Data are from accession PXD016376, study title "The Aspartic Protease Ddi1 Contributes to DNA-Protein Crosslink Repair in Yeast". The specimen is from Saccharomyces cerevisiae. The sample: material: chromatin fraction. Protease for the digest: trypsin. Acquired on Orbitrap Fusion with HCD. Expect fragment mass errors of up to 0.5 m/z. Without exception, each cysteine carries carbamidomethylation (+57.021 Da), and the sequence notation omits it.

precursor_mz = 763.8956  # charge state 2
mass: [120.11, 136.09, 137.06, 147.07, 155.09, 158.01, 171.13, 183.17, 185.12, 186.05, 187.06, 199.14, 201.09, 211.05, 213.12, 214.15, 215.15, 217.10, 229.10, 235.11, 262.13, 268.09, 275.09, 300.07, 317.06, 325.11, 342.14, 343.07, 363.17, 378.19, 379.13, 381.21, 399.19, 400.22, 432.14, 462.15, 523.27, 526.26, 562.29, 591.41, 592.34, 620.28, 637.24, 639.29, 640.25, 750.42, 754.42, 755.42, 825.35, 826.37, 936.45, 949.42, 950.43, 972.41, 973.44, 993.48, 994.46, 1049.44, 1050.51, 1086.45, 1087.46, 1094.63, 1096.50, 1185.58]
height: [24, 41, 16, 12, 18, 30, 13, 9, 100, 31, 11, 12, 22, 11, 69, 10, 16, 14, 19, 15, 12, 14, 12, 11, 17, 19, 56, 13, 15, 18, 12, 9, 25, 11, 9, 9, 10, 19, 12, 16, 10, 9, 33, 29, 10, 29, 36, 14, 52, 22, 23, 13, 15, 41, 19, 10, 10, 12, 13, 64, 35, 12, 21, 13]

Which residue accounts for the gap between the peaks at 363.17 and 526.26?
The residue mass of tyrosine (Y) is 163.06, which matches the gap of 163.09.

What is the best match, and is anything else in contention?
1) LVEVNFADLYTSR, almost certain, 99%

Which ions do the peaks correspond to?
  262.13 y2
  363.17 y3
  526.26 y4
  639.29 y5
  754.42 y6
  825.35 y7
  972.41 y8
  1086.45 y9
  1185.58 y10
  213.12 b2
  342.14 b3
  158.01 y1-NH3
  185.12 a2
  120.11 immonium F
  136.09 immonium Y
  640.25 y5 13C
  755.42 y6 13C
  826.37 y7 13C
  973.44 y8 13C
  1087.46 y9 13C

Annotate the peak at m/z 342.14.
The ion at m/z 342.14 is b3, corresponding to the first 3 residues (LVE), charge 1+.

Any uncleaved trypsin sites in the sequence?
No.

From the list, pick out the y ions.
y2, y3, y4, y5, y6, y7, y8, y9 and y10.